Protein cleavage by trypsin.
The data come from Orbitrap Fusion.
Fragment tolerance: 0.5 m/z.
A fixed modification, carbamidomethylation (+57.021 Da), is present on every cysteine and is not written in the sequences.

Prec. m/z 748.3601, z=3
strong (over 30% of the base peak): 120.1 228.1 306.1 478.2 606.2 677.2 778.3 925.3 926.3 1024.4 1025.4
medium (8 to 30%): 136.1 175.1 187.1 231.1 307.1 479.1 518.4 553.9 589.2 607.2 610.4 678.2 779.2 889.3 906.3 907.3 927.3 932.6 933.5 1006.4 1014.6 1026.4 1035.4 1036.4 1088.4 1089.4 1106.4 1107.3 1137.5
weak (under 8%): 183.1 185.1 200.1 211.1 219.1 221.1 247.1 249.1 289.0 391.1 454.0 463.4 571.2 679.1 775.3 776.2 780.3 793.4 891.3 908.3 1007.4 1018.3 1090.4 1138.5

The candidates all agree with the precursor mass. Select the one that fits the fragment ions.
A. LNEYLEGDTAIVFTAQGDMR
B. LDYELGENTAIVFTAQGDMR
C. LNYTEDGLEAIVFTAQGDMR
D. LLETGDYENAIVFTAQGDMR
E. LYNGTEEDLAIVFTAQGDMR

Best fit: C
The number of matched b and y ions is 14 for A, 14 for B, 18 for C, 13 for D and 16 for E.

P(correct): 0.99
Peak annotations:
- 120.1: F immonium
- 136.1: Y immonium
- 175.1: y1+
- 200.1: a2+
- 228.1: b2+
- 289.0: y2-NH3+
- 306.1: y2+
- 391.1: b3+
- 463.4: y8++
- 478.2: y4+
- 479.1: y4+ M+1
- 518.4: b9++
- 553.9: b10++
- 589.2: y5-NH3+
- 606.2: y5+
- 607.2: y5+ M+1
- 610.4: b11++
- 677.2: y6+
- 678.2: y6+ M+1
- 776.2: b7-NH3+
- 778.3: y7+
- 779.2: y7+ M+1
- 793.4: b7+
- 889.3: b8-NH3+
- 906.3: b8+
- 907.3: y8-H2O+
- 925.3: y8+
- 926.3: y8+ M+1
- 1006.4: y9-H2O+
- 1018.3: b9-NH3+
- 1024.4: y9+
- 1025.4: y9+ M+1
- 1035.4: b9+
- 1036.4: b9+ M+1
- 1088.4: b10-H2O+
- 1089.4: b10-NH3+
- 1090.4: b10-NH3+ M+1
- 1106.4: b10+
- 1107.3: b10+ M+1
- 1137.5: y10+
- 1138.5: y10+ M+1